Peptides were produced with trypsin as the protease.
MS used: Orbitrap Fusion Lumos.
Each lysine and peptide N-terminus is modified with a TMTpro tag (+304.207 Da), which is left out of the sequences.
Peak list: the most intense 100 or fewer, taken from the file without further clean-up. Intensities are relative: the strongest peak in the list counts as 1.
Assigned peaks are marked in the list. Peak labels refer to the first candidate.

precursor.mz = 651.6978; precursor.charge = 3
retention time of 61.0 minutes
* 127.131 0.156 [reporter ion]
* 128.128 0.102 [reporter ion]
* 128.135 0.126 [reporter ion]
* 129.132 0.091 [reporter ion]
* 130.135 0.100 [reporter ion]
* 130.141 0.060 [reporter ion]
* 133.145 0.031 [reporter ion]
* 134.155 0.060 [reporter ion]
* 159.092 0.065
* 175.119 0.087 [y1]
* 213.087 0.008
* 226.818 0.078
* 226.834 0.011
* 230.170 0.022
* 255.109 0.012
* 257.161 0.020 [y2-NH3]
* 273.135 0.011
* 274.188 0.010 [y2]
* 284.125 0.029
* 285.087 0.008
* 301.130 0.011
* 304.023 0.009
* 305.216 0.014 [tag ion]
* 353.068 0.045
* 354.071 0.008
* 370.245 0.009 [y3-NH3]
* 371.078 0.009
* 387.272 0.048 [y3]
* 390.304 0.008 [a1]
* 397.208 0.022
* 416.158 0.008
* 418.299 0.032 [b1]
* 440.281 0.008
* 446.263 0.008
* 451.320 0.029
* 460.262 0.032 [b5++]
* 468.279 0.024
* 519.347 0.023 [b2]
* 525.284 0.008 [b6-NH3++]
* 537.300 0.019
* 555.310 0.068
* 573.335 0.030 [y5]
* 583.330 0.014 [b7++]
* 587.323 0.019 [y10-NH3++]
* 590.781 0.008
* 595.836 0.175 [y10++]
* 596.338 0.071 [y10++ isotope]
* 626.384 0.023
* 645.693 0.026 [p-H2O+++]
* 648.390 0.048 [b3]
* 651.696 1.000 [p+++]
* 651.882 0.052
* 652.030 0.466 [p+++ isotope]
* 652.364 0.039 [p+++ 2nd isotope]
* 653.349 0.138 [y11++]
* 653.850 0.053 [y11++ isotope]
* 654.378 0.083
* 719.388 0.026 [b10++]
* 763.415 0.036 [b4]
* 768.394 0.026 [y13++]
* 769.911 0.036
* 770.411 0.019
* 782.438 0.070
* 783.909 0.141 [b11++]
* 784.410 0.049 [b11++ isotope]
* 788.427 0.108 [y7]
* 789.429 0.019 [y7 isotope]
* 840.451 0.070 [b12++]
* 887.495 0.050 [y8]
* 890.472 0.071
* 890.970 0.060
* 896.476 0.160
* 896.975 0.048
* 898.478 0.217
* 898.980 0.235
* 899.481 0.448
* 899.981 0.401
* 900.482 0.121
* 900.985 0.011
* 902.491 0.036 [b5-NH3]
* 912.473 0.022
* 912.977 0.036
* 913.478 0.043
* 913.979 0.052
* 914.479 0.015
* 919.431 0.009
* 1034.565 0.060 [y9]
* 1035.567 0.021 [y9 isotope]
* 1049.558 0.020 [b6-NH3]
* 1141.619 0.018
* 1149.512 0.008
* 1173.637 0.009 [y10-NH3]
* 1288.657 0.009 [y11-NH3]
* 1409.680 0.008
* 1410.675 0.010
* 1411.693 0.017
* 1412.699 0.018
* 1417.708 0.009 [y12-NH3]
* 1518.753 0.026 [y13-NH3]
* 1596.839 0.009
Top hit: LTEDRFVSQGELVR
Conf.: secure, 99%
Alternative assignments: none
Matched intensity: 57%
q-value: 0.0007
Residues the ladder does not order: S8-Q9